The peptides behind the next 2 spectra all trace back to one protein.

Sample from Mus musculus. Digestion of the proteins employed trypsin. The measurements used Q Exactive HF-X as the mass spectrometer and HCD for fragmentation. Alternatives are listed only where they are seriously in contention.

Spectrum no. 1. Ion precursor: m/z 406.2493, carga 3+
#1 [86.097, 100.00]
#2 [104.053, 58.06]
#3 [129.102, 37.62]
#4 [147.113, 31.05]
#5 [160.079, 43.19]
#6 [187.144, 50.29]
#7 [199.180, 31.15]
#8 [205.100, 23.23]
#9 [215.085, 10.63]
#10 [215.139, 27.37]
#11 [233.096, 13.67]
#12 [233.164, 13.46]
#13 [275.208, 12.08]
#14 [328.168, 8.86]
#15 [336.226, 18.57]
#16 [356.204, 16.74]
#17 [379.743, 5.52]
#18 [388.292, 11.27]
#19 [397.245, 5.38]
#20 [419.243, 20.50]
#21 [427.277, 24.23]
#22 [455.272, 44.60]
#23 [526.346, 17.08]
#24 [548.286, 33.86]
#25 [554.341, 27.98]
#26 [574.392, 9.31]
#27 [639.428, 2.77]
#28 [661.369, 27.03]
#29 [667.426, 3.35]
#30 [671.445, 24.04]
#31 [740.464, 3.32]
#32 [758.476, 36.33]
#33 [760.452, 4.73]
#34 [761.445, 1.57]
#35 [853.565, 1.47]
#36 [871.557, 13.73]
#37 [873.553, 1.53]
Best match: MTLISPSVLKK
Confidence in the match: 99%
Lower-ranked matches: none
Matched peaks:
m/z 86.097: imm(L/I)
m/z 104.053: imm(M)
m/z 187.144: int. TL-28
m/z 129.102: y1-18
m/z 758.476: y7
m/z 147.113: y1
m/z 215.139: int. TL
m/z 427.277: y8-18^2
m/z 671.445: y6
m/z 205.100: a2
m/z 336.226: y6^2
m/z 871.557: y8
m/z 233.096: b2
m/z 275.208: y2
m/z 388.292: y3
m/z 215.085: b2-18
m/z 574.392: y5
m/z 328.168: b3-18
m/z 379.743: y7^2
m/z 397.245: int. PSVL
m/z 740.464: y7-18
Probable co-eluting peptide: RAAGVVLEMIR/3 at m/z 405.57, with b4 356.204, y3 419.243, b5 455.272, y4 548.286, b6 554.341, y5 661.369, b7 667.426

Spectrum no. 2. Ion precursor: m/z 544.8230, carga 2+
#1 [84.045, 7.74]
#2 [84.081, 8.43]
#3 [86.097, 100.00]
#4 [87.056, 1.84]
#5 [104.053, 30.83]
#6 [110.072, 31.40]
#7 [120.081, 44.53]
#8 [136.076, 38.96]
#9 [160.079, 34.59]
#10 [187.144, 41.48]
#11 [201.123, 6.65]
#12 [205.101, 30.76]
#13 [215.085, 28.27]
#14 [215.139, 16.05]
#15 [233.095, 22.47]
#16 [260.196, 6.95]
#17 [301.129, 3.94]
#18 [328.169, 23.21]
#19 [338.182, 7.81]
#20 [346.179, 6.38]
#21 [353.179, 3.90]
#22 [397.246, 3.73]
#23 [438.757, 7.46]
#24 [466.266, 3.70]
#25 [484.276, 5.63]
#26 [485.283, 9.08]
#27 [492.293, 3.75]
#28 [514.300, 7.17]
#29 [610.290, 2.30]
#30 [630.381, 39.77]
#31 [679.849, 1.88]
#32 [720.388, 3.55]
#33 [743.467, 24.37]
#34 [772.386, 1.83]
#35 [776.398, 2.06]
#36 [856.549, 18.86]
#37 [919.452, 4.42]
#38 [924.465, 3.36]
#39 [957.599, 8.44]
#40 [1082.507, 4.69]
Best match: MTLISPSVLK
Confidence in the match: 99%
Lower-ranked matches: none
Matched peaks:
m/z 86.097: imm(L/I)
m/z 187.144: int. TL-28
m/z 630.381: y6
m/z 104.053: imm(M)
m/z 205.101: a2
m/z 215.085: b2-18
m/z 743.467: y7
m/z 328.169: b3-18
m/z 233.095: b2
m/z 856.549: y8
m/z 215.139: int. TL
m/z 957.599: y9
m/z 84.081: imm(K-17)
m/z 260.196: y2
m/z 201.123: int. IS
m/z 346.179: b3
m/z 397.246: int. PSVL

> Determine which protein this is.
Lysine-specific demethylase 4C (Kdm4c, Q8VCD7).

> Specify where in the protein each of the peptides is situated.
MTLISPSVLK (244-253), MTLISPSVLKK (244-254).

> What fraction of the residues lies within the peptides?
Covered residues: 11/1054 (1%).